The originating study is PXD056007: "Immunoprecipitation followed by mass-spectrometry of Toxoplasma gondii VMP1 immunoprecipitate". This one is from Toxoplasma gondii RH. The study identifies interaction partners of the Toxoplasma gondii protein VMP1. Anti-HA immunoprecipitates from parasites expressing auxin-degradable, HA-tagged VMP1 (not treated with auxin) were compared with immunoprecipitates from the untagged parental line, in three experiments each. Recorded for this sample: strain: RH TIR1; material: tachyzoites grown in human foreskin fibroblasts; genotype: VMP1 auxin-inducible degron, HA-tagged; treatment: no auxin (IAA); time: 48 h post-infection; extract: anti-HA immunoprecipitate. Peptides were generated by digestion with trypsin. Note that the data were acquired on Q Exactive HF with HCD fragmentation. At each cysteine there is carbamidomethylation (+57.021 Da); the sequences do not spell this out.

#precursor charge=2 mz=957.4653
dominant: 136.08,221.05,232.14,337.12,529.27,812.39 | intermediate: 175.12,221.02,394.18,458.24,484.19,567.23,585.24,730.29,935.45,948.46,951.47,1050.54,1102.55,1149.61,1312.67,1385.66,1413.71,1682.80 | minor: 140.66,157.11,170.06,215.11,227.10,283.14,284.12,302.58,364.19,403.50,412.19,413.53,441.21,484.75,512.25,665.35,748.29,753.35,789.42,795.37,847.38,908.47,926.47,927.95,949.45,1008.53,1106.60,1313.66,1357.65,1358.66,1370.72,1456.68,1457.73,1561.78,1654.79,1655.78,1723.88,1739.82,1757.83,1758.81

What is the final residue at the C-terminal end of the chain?
R (arginine).

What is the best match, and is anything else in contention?
1. (ac)-MYFTYVVRPGEAPEGR 99%

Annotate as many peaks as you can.
136.08 [immonium Y]; 157.11 [y(1)-H2O]; 175.12 [y(1)]; 215.11 [y(2)-NH3]; 227.10 [internal PE]; 232.14 [y(2)]; 284.12 [internal PGE]; 337.12 [b(2)]; 364.19 [internal TYV]; 394.18 [internal YFT-H2O]; 412.19 [internal YFT]; 441.21 [y(4)-NH3]; 458.24 [y(4)]; 484.19 [b(3)]; 484.75 [y(9)++]; 512.25 [y(5)-NH3]; 529.27 [y(5)]; 567.23 [b(4)-H2O]; 585.24 [b(4)]; 665.35 [y(12)++]; 730.29 [b(5)-H2O]; 748.29 [b(5)]; 789.42 [y(14)++]; 795.37 [y(8)-NH3]; 812.39 [y(8)]; 847.38 [b(6)]; 948.46 [p-H2O++]; 951.47 [y(9)-NH3]; 1050.54 [y(10)-NH3]; 1102.55 [b(8)]; 1149.61 [y(11)-NH3]; 1312.67 [y(12)-NH3]; 1385.66 [b(11)]; 1413.71 [y(13)-NH3]; 1456.68 [b(12)]; 1654.79 [a(14)]; 1655.78 [a(14) 13C]; 1682.80 [b(14)]; 1739.82 [b(15)]

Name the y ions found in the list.
y1, y2, y4, y5, y8, y9, y12 and y14.

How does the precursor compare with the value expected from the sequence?
A theoretical m/z of 957.4644 puts the error at +1.0 ppm.

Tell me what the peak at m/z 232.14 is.
The peak at m/z 232.14 comes from y(2), that is, the last 2 residues (GR), charge 1+.